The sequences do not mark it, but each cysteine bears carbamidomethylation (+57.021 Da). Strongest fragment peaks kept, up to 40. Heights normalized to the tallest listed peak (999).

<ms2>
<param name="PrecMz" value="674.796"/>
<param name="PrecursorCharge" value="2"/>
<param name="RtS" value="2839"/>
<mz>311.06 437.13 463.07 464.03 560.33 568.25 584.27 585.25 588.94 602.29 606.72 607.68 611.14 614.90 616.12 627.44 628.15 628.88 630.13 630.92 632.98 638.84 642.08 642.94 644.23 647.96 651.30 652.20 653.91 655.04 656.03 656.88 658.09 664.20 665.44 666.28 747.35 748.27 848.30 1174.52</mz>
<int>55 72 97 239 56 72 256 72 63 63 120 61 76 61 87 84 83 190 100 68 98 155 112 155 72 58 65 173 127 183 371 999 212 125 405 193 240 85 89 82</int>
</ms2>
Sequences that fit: {"[Gln->pyro-Glu]-QM[Oxidation]IETYFDFR": "99%"}
Calculated mass: 1347.5805 Da | Matched intensity: 20% | Cleavages seen: 5 of 9 | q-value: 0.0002 | From protein: NMDA receptor synaptonuclear signaling and neuronal migration factor (NSMF, Q6X4W1) | Location: 501-510 | Protein's organism: Homo sapiens | Observed mass: 1347.577 Da | Order not shown by the fragments: Q1-E4, D8-F9
Identified fragments:
m/z 437.13: y3
m/z 584.27: y4
m/z 602.29: b5
m/z 665.44: precursor-H2O++
m/z 747.35: y5
m/z 848.30: y6
m/z 1174.52: b9

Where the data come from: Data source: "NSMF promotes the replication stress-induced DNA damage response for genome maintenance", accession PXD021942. Sample source (organism): Homo sapiens. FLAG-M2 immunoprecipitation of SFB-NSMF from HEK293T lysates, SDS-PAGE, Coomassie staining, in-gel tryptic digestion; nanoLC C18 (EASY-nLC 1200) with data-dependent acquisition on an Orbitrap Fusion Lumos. Sample conditions: strain: HEK293T; material: cell lysate; extract: FLAG-M2 immunoprecipitation, in-gel digest. Protease: trypsin. For these measurements the instrument was Orbitrap Fusion Lumos and fragmentation was done by CID. Fragment masses are of low resolution, good to about 0.5 m/z.